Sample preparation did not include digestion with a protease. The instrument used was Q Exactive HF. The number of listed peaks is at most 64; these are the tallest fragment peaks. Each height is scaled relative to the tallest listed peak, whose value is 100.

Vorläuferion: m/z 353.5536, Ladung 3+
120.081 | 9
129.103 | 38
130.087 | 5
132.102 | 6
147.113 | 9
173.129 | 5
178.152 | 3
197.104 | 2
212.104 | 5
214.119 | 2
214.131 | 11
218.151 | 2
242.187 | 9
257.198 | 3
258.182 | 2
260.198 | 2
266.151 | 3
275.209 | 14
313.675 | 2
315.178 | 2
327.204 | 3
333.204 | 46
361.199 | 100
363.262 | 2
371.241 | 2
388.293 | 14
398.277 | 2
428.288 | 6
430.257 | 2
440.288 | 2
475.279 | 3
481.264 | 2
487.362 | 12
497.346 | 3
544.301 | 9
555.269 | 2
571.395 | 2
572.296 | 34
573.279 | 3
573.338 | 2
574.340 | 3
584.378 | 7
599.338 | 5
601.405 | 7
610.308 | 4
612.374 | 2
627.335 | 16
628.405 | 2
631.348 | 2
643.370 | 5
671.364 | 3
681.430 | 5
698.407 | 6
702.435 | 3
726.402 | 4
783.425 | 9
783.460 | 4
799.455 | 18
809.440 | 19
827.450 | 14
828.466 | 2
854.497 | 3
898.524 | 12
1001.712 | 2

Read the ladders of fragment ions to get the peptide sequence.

The precursor ion (m/z 353.5536, charge 3+) has a neutral mass of 1057.639 Da.

y ladder, read from the C-terminal end, beginning with water plus a proton (19.018):
y1 147.113: +128.095 = K
y2 275.209: +128.096 = K
y3 388.293: +113.084 = L/I
y4 487.362: +99.069 = V
y5 601.405: +114.043 = N
From the last y ion to the whole peptide (MH+): 457.24 = an open gap

b series from the N-terminal end, starting value H+ (1.007):
b2 214.131: +213.124 = a gap that may be G + R, or N + V (this step gives no order)
b3 361.199: +147.068 = F
b5 572.296: +211.097 = a gap that may be N + P (this step gives no order)
b6 671.364: +99.068 = V
What remains between the final b ion and the whole peptide (MH+, less water)? 369.27 = an open gap

The complement of y 601.405 lies 97.05 from b 361.199: P

These steps get as far as (213.124 Da)FPNVLKK, leaving the gaps open. Read L as L or I.

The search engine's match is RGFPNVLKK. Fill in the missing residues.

RG weighs 213.123, for the gap of 213.124.
The whole peptide comes to 1057.640 Da, against 1057.639 measured.

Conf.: 99%
Fragment matches: 361.199: b_3; 333.204: a_3; 129.103: y_1-18; 572.296: b_5; 388.293: y_3; 275.209: y_2; 487.362: y_4; 214.131: b_2; 120.081: imm(F); 544.301: a_5; 147.113: y_1; 242.187: internal LK; 584.378: y_5-17; 601.405: y_5; 643.370: a_6; 681.430: y_6-17; 130.087: y_1-17; 212.104: internal PN; 257.198: y_2-18; 671.364: b_6; 327.204: internal NVL; 197.104: b_2-17; 555.269: b_5-17; 214.119: internal NV; 258.182: y_2-17